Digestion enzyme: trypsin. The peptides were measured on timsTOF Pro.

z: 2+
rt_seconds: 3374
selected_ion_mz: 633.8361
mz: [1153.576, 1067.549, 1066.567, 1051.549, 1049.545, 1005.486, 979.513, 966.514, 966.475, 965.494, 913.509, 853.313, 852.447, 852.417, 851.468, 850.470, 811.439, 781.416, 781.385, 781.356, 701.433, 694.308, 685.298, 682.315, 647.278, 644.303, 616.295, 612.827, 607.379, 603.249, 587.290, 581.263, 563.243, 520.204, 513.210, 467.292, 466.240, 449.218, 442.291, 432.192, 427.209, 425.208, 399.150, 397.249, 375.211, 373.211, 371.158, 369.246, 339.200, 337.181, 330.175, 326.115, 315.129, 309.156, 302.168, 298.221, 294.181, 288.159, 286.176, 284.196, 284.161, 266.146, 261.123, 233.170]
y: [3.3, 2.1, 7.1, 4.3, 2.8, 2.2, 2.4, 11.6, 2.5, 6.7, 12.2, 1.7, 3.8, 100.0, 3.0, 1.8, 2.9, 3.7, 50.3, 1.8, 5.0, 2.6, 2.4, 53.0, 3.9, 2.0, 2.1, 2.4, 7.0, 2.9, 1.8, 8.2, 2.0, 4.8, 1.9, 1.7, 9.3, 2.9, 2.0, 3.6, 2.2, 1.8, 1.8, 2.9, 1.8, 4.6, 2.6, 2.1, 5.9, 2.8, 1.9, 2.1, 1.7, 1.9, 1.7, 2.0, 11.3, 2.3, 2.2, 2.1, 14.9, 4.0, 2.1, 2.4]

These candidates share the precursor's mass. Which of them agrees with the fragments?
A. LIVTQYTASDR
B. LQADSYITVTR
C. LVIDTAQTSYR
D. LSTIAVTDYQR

D = LSTIAVTDYQR. b and y ions with a match: 1 for A, 1 for B, 2 for C and 9 for D.

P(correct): 0.99
Annotation:
m/z 284.16: b(3)-H2O+
m/z 284.20: internal IAV
m/z 286.18: internal TIA
m/z 302.17: b(3)+
m/z 397.25: b(4)-H2O+
m/z 449.22: y(3)-NH3+
m/z 466.24: y(3)+
m/z 581.26: y(4)+
m/z 682.32: y(5)+
m/z 781.39: y(6)+
m/z 852.42: y(7)+
m/z 965.49: y(8)+
m/z 1066.57: y(9)+
m/z 1153.58: y(10)+